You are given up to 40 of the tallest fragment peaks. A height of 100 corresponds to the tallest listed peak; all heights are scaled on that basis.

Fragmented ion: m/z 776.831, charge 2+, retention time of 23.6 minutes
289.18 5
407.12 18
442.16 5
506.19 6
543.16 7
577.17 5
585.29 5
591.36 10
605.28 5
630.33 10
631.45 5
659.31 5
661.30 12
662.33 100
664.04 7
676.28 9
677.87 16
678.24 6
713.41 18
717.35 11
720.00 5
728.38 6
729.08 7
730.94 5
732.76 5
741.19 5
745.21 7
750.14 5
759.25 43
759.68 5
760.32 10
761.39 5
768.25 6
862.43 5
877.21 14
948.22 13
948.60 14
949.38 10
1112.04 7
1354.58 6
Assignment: VVNEYAC[+57.0215]SSAHC[+57.0215]R
Estimated confidence: confident, 99%
Mods: carbamidomethylation on C7 and carbamidomethylation on C12
Calculated monoisotopic mass: 1551.6558 Da
Intensity explained: 25%
Bond coverage: 7 of 12
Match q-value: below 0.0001
Protein: Uncharacterized protein (AB1Y20_019323, A0AB34JTN7)
Order not fixed by the main ion series: N3-E4, A10-R13
Fragment ions: 442.16: b4+; 543.16: y4+; 577.17: a5+; 605.28: b5+; 630.33: y5+; 631.45: y5+ 13C; 659.31: b6-NH3+; 676.28: b6+; 677.87: y11++; 717.35: y6+; 877.21: y7+; 948.60: y8+; 1354.58: y11+

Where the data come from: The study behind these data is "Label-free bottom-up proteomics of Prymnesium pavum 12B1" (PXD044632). Derived from Prymnesium parvum. Conditions of this sample: strain: 12B1; material: lyophilized cell pellet; extract: tryptic peptides (urea/SDS lysate). Cleavage enzyme: trypsin. How were the spectra acquired? On Orbitrap Fusion, using CID. MS2 resolution: low (0.5 m/z tolerance).